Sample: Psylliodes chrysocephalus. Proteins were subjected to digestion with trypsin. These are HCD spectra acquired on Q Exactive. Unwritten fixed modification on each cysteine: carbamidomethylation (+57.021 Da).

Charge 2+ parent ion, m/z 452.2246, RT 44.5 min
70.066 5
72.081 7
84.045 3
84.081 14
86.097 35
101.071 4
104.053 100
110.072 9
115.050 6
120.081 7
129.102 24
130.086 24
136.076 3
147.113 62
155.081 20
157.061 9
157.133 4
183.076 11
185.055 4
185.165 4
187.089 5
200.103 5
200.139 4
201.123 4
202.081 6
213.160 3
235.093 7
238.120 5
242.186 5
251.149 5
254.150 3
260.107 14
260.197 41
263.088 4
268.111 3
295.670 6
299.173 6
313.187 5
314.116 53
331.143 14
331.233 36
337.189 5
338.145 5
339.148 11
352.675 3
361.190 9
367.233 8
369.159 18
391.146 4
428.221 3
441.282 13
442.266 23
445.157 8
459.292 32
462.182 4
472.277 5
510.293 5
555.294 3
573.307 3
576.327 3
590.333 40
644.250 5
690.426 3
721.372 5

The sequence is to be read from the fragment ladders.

The precursor m/z of 452.2246 at charge 2+ translates to a neutral mass of 902.435 Da.

Take water plus a proton (19.018) as the start and read the y series from the C-terminus:
y1 147.113: +128.095 = K
y2 260.197: +113.084 = L/I
y3 331.233: +71.036 = A
y4 459.292: +128.059 = Q
y5 590.333: +131.041 = M
y6 721.372: +131.039 = M
From the final y ion to the whole peptide (MH+): 182.07 = unidentified residues

Reading the b ions from the N-terminus, with a proton (1.007) as the start:
b? 183.076: +182.069 = unidentified residues
b? 314.116: +131.040 = M
b? 445.157: +131.041 = M
b? 644.250: +199.093 = a mass that would fit A + Q
MH+ less water exceeds the last b ion by 241.18, corresponding to a mass that would fit K + L/I

Together the steps give (182.069 Da)MMQALK, with each open stretch written as its mass. Any L could be I.

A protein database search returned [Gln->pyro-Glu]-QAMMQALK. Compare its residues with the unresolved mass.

Gap 182.069 -> [Gln->pyro-Glu]-QA (182.069)
Its calculated mass is 902.435 Da, and the precursor gives 902.435.

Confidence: near certain
Ion assignments: 84.045: a1 | 84.081: imm. K-NH3 | 86.097: imm. L/I | 101.071: imm. Q | 104.053: imm. M | 129.102: y1-H2O | 130.086: y1-NH3 | 147.113: y1 | 155.081: a2 | 183.076: b2 | 200.103: QA internal | 235.093: MM-CO internal | 242.186: y2-H2O | 260.107: MQ internal | 260.197: y2 | 263.088: MM internal | 295.670: y5^2 | 313.187: QAL internal | 314.116: b3 | 331.143: MQA internal | 331.233: y3 | 352.675: y6-NH3^2 | 361.190: y6^2 | 391.146: MMQ internal | 441.282: y4-H2O | 442.266: y4-NH3 | 445.157: b4 | 459.292: y4 | 462.182: AMMQ internal | 573.307: y5-NH3 | 590.333: y5 | 644.250: b6 | 721.372: y6